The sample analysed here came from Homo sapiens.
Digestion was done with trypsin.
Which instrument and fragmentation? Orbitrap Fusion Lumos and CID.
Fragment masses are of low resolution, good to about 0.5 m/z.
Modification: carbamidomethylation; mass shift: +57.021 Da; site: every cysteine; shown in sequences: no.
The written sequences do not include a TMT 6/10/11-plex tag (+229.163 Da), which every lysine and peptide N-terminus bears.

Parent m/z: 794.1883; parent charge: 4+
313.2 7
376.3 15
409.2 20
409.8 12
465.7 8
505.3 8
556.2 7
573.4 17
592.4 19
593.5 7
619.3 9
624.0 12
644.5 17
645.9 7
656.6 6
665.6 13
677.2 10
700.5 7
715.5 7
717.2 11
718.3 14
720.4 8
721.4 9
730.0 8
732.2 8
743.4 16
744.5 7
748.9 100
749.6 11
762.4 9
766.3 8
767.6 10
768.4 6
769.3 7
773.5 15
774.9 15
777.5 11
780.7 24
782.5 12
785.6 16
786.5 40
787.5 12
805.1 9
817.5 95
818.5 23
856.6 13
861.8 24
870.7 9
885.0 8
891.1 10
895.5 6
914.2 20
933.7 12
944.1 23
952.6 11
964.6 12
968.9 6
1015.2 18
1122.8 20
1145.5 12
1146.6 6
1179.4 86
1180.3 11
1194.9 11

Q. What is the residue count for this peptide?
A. It contains 23 residues.

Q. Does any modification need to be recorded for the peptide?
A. No reportable modification.

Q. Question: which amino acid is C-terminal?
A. Lysine (K).

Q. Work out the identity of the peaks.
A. 817.5 -> y6, 1179.4 -> b17²⁺, 786.5 -> b6, 944.1 -> b15²⁺, 818.5 -> y6 M+1, 914.2 -> y12²⁺, 1122.8 -> b16²⁺, 592.4 -> y3, 1015.2 -> y14²⁺, 644.5 -> y8²⁺, 376.3 -> y1, 665.6 -> b11-H2O²⁺, 856.6 -> y11²⁺, 787.5 -> b6 M+1, 964.6 -> y13²⁺, 1145.5 -> b9, 1194.9 -> y17²⁺, 677.2 -> y14³⁺, 870.7 -> b14²⁺, 720.4 -> y5, 732.2 -> b12²⁺, 505.3 -> y2, 593.5 -> y3 M+1, 1146.6 -> b9 M+1

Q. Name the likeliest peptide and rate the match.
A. GIEGTVPYVTTDYNFKLPGASEK (very strong)

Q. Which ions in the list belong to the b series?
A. b6, b9, b12, b14, b15, b16 and b17.